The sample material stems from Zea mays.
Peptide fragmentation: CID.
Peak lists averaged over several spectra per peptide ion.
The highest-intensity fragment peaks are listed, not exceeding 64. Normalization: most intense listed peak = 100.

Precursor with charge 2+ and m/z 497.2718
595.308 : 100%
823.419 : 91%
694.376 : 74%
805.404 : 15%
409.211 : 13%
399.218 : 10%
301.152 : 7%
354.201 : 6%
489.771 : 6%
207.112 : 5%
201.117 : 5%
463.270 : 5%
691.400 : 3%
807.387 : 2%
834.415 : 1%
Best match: GIEVVSFSR, probability 99%
Mods: none
Matched intensity: 88%
Bonds covered: 4 of 8
Residues whose order the peaks leave open: G1-I2, V5-S6, F7-R9
Matched peaks:
| m/z | ion |
|---|---|
| 399.218 | b4 |
| 409.211 | y3 |
| 595.308 | y5 |
| 694.376 | y6 |
| 805.404 | y7-18 |
| 823.419 | y7 |